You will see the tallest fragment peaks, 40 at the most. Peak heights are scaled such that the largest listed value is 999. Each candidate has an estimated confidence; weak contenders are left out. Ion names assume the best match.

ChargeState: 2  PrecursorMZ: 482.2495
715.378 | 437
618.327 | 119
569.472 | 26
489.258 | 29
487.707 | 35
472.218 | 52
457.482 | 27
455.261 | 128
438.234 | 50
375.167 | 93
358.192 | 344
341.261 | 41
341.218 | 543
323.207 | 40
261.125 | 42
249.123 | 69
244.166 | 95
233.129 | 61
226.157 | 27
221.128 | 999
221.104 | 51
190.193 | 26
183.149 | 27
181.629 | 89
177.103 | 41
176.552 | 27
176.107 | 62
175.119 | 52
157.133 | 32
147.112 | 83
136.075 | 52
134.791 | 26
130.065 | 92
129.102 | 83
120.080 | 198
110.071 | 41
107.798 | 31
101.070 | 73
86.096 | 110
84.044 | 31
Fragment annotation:
  147.112 y1
  244.166 y2
  341.218 y3
  455.261 y4
  618.327 y5
  715.378 y6
  358.192 y6(2+)
  249.123 b2
  129.102 y1-H2O
  226.157 y2-H2O
  323.207 y3-H2O
  438.234 y4-NH3
  221.128 a2
  233.129 int PY-CO
  261.125 int PY
  375.167 int PYN
  472.218 int PYNP
  120.080 imm. F
  136.075 imm. Y
Matches:
1. TFPYNPPK (high, 99%)
Modifications: none
Theoretical neutral mass: 962.4862 Da
Share of listed intensity explained: 78%
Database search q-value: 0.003
Order not shown by the fragments: T1-F2

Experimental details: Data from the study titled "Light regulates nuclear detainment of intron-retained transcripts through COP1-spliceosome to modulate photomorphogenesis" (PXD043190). Sample species: Arabidopsis thaliana. Sample details: genotype: DCS1 overexpression (YFP tag); treatment: immunoprecipitation bait DCS1 (YFP tag). The peptides result from digestion with trypsin. Spectra were acquired by HCD fragmentation; the instrument was Orbitrap Fusion.